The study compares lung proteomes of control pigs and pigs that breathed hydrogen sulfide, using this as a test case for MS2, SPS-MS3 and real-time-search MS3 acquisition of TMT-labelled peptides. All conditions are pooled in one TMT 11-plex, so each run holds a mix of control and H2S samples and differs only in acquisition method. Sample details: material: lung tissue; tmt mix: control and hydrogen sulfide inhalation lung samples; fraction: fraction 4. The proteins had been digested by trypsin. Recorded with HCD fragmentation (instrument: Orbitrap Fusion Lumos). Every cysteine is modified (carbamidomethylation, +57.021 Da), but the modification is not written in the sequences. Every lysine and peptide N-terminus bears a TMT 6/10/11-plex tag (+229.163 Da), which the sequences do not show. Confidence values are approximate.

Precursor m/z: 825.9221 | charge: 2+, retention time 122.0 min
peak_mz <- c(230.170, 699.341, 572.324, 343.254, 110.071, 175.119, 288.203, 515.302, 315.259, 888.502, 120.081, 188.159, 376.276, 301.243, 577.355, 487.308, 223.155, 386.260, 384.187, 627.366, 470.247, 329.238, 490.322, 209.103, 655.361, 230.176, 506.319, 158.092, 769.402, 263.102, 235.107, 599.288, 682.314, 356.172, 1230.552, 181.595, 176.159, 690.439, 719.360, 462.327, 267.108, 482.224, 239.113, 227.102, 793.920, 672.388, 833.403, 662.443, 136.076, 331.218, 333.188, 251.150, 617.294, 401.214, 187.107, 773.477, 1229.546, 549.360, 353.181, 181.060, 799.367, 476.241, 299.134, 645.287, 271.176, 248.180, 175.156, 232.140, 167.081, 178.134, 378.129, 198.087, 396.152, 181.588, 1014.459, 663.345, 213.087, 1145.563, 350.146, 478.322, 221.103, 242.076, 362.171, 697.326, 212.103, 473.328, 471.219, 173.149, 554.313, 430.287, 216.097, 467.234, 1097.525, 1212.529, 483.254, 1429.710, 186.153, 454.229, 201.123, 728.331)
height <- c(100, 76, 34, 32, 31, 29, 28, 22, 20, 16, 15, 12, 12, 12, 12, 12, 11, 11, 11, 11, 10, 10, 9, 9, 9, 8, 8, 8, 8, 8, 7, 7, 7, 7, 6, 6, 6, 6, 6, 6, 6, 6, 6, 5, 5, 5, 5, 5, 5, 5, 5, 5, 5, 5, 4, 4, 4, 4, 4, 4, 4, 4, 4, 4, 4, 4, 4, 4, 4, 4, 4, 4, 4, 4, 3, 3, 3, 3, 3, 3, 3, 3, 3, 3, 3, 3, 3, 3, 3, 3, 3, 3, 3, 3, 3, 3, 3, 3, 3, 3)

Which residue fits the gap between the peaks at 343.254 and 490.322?
The observed gap, 147.068, agrees with the residue mass of phenylalanine (F), 147.068.

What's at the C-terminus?
R, arginine.

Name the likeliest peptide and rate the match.
LFSLM[Oxidation]DPNSPER [99%]

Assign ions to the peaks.
120.08 imm. F, 158.09 y1-NH3, 175.12 y1, 230.17 tag ion, 299.13 internal PNS, 315.26 a1, 343.25 b1, 384.19 y3-NH3, 401.21 y3, 462.33 a2, 471.22 y4-NH3, 490.32 b2, 549.36 a3, 577.36 b3, 662.44 a4, 682.31 y6-NH3, 690.44 b4, 699.34 y6, 773.48 b5-CH4SO, 793.92 p-CH4SO++, 888.50 b6-CH4SO, 1097.53 y10-CH4SO
Probably mixed in: VGEGM[Oxidation]NM[Oxidation]GSDFDVFAHITNNTAEEHTGR (4+), giving 232.14 y2, 333.19 y3, 386.26 b2, 470.25 y4, 515.30 b3, 572.32 b4, 599.29 y5, 719.36 b5, 728.33 y6, 799.37 y7, 833.40 b6, 1014.46 y9, 1229.55 y11